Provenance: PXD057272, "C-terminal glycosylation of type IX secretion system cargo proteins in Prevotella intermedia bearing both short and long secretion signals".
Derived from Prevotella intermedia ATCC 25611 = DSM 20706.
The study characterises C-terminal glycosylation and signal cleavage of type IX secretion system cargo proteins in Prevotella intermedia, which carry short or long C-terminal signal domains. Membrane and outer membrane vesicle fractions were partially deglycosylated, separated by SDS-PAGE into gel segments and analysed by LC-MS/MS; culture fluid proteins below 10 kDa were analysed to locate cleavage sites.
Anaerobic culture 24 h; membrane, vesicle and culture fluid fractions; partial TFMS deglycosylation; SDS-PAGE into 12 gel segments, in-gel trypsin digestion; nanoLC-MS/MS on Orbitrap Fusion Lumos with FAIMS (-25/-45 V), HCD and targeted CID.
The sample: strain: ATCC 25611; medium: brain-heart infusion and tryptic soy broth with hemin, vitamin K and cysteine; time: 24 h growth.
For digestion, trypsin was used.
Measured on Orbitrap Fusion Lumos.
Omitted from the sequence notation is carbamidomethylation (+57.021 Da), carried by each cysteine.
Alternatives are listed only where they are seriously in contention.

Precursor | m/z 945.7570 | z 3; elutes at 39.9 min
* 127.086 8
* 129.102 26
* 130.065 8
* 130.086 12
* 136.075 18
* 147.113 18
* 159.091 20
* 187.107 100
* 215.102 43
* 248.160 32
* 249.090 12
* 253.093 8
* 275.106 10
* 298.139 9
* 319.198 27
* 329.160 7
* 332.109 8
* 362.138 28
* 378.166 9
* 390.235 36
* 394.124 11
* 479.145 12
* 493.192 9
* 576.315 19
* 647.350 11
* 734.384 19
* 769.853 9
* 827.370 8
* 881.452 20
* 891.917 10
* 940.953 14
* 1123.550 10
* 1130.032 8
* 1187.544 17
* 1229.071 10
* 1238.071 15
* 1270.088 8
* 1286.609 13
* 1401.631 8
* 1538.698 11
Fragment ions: y1 = 147.113, y2 = 248.160, y3 = 319.198, y4 = 390.235, y5 = 576.315, y6 = 647.350, y7 = 734.384, y8 = 881.452, y10 = 1123.550, y11 = 1286.609, y12 = 1401.631, y13 = 1538.698, y13^2+ = 769.853, y14^2+ = 827.370, y16^2+ = 940.953, b2 = 215.102, b3 = 362.138, y1-H2O = 129.102, y1-NH3 = 130.086, b3-CH4SO = 298.139, a2 = 187.107, int(M[Oxidation]T) = 249.090, int(DH) = 253.093, int(AWA) = 329.160, int(TDD) = 332.109, int(DYV) = 378.166, int(DDY) = 394.124, int(M[Oxidation]TDD) = 479.145, int(DDYV) = 493.192, Y immonium = 136.075, W immonium = 159.091
Best candidate: DVM[Oxidation]TDDYVVKDHDYNQFSAWAATK (confidence 99%)
Intensity explained: 86%
Backbone bonds with an ion: 16 of 23
Protein's organism: Prevotella intermedia